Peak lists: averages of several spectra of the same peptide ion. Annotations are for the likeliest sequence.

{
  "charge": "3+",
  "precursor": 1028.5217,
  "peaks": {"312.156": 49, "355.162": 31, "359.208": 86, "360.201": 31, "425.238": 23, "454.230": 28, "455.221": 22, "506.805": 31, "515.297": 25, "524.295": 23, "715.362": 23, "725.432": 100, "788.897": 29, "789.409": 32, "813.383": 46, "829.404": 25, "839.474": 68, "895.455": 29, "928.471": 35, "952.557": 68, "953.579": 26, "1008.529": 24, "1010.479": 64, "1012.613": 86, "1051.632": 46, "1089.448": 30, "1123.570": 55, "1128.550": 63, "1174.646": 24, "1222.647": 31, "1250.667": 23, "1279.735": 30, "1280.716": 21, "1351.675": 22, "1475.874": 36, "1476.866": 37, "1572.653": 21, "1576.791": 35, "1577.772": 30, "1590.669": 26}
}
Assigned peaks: 895.455 -> y7, 1010.479 -> y8, 1123.570 -> y9, 1222.647 -> y10, 1351.675 -> y11, 1576.791 -> y13, 788.897 -> y13^2+, 425.238 -> b7^2+, 355.162 -> internal PQE, 454.230 -> internal PQEV, 789.409 -> y13^2+ isotope, 1577.772 -> y13 isotope
Matches:
1. LHKAHYVLMN[Deamidated]VEAPQEVIDELETTFR (confidence 90%)
Chemical formula: C138H215N35O43S
Calculated mass: 3082.5434 Da
Share of listed intensity explained: 27%

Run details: Origin (species): Escherichia coli. Which fragmentation method? HCD.